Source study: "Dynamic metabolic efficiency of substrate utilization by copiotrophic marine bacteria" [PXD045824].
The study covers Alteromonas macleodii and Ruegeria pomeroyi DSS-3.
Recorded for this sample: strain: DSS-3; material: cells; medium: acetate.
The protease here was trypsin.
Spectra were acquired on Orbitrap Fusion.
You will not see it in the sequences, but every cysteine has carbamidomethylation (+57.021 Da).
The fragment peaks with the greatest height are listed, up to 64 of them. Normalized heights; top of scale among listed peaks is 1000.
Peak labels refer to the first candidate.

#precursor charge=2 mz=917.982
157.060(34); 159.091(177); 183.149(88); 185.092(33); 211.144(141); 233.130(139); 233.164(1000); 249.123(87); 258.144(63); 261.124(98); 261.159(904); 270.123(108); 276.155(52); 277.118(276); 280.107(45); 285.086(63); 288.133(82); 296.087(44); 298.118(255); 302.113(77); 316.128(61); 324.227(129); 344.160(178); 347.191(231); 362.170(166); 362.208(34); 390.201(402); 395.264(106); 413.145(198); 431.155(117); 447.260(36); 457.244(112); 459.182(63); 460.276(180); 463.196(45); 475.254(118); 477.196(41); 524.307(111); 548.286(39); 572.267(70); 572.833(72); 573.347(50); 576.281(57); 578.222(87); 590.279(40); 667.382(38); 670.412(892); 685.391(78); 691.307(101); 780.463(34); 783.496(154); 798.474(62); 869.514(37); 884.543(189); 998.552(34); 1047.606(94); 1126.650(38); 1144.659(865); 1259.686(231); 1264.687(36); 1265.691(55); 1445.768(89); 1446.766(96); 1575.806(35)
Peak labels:
276.155,y2 +EK
347.191,y3 +A
460.276,y4 +I
670.412,y6 +PI
783.496,y7 +L
884.543,y8 +T
1047.606,y9 +Y
524.307,y9^2
1144.659,y10 +P
572.833,y10^2
1259.686,y11 +D
1445.768,y12 +W
261.159,b2 +LF
390.201,b3 +E
576.281,b4 +W
691.307,b5 +D
258.144,y2-H2O
1126.650,y10-H2O
233.164,a2
362.208,a3
548.286,a4
183.149,int LP-CO
211.144,int LP
233.130,int PY-CO
249.123,int FE-CO
261.124,int PY
277.118,int FE
288.133,int EW-CO
298.118,int EW-H2O
302.113,int WD
316.128,int EW
324.227,int LPI
344.160,int PYT-H2O
362.170,int PYT
395.264,int PIIA
413.145,int EWD-H2O
431.155,int EWD
463.196,int FEW
475.254,int PYTL
477.196,int DPYT
578.222,int FEWD
685.391,int PYTLPI
159.091,imm(W)
1446.766,y12 isotope
Best match: LFEWDPYTLPIIAEK
Match confidence: confident
Competing matches: n/a
Mods: none
Molecular formula: C90H131N17O24
Calculated mass: 1833.9553 Da
Bond coverage: 11 of 14
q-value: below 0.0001
From protein: DNA-directed RNA polymerase subunit beta' (rpoC, Q5LMQ6)
Species: Ruegeria pomeroyi
Measured neutral mass: 1833.949 Da
Order not shown by the fragments: L1-F2, P10-I11, E14-K15